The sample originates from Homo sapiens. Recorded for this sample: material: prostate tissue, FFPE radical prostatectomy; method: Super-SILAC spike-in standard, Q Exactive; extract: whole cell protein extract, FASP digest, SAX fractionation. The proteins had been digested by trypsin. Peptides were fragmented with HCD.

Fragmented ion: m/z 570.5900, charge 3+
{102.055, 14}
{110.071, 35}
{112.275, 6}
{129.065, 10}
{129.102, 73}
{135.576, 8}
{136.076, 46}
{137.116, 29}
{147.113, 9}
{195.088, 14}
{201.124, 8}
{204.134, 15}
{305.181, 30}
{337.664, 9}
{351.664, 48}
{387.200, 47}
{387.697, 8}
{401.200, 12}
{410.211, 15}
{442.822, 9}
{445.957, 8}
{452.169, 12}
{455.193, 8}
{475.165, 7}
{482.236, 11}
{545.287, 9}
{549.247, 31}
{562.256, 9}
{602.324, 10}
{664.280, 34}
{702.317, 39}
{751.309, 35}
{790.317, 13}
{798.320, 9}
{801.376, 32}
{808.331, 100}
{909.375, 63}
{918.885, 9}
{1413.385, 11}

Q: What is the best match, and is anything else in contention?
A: SKGHYEVTGSDDETGK, 99%

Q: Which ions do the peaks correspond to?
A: {"y1 +K": 147.11, "y2 +G": 204.13, "y3 +T": 305.18, "y5 +DE": 549.25, "y6 +D": 664.28, "y7 +S": 751.31, "y8 +G": 808.33, "y9 +T": 909.38, "y9++": 455.19, "b4": 410.21, "b6 +YE": 702.32, "b6++": 351.66, "b7 +V": 801.38, "b7++": 401.20, "y1-H2O": 129.10, "y8-H2O": 790.32, "int GH": 195.09, "int VT": 201.12, "imm(E)": 102.06, "imm(H)": 110.07, "imm(Y)": 136.08}

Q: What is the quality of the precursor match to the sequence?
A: By calculation the m/z is 570.5920, which means an error of -3.4 ppm.

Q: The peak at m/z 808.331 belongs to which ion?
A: The peak at m/z 808.331 is assigned to y8, which represents the last 8 residues (GSDDETGK), charge 1+.

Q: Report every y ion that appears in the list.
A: y1, y2, y3, y5, y6, y7, y8 and y9.